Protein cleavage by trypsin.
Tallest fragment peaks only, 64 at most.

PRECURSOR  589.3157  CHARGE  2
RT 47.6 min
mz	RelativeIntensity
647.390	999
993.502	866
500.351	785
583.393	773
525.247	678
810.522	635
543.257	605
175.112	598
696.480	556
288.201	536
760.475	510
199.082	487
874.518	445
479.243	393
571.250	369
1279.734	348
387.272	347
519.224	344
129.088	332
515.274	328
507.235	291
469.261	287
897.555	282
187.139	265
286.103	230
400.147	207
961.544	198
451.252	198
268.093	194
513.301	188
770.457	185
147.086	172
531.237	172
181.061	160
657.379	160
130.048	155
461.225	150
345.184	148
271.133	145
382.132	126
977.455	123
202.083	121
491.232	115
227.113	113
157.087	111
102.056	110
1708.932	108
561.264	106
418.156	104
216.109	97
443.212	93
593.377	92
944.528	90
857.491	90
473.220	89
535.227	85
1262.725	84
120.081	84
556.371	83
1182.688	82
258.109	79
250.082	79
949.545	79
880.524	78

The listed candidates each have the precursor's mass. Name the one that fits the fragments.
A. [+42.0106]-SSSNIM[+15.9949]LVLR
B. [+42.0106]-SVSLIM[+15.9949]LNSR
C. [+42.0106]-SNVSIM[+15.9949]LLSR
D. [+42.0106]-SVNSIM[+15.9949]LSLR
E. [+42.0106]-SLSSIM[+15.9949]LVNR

The answer is A.

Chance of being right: 0.99
Labelled peaks:
102.056,a1
130.048,b1
286.103,b3-H2O
288.201,y2
387.272,y3
400.147,b4-H2O
418.156,b4
500.351,y4
531.237,b5
583.393,y5-CH4SO
647.390,y5
760.475,y6
857.491,y7-NH3
874.518,y7
944.528,y8-NH3
961.544,y8